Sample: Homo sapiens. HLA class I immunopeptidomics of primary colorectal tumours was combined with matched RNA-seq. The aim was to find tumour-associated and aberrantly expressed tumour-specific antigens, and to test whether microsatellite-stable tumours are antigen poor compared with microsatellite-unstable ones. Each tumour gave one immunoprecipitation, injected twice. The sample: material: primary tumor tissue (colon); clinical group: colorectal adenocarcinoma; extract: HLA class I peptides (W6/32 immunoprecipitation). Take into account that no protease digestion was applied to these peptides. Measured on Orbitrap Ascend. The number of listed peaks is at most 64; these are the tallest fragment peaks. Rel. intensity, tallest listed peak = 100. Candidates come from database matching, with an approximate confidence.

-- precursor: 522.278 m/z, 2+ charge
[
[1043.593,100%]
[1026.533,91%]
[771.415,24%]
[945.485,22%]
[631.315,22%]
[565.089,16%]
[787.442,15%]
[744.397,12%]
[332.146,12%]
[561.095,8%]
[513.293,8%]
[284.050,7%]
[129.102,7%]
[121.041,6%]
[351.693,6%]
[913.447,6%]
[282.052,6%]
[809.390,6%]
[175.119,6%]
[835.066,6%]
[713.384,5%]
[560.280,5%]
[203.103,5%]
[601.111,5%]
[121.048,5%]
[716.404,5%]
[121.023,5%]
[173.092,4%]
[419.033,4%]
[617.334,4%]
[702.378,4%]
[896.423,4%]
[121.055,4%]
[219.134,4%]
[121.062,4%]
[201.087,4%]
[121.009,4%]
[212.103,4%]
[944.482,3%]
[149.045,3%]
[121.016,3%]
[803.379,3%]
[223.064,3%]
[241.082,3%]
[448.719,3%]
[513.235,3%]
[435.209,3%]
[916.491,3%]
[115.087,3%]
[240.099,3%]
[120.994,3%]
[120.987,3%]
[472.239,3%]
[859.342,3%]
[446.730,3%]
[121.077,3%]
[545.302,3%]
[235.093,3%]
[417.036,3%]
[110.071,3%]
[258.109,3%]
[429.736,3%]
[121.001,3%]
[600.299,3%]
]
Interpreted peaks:
a_2: 173.09
y_1: 175.12
b_2: 201.09
y_4: 560.28
y_5: 631.32
y_6: 744.40
Top hit: EAVLAEQQR
ID confidence: fairly high
Runners-up: none close
Mods: none | Chemical formula: C43H74N14O16 | Calculated mass: 1042.5407 Da | Intensity explained: 10% | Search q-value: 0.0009 | Protein match: Leucine-rich repeat serine/threonine-protein kinase 1 (LRRK1, Q38SD2) | Species: Homo sapiens | Precursor neutral mass: 1042.541 Da | Residues whose order the peaks leave open: E1-A2, E6-Q8
Likely also present: QEAVRNQSL [z=2] - y_2 219.13, b_2 258.11, y_5 617.33, y_6 716.40, y_7 787.44, b_8 913.45, y_8 916.49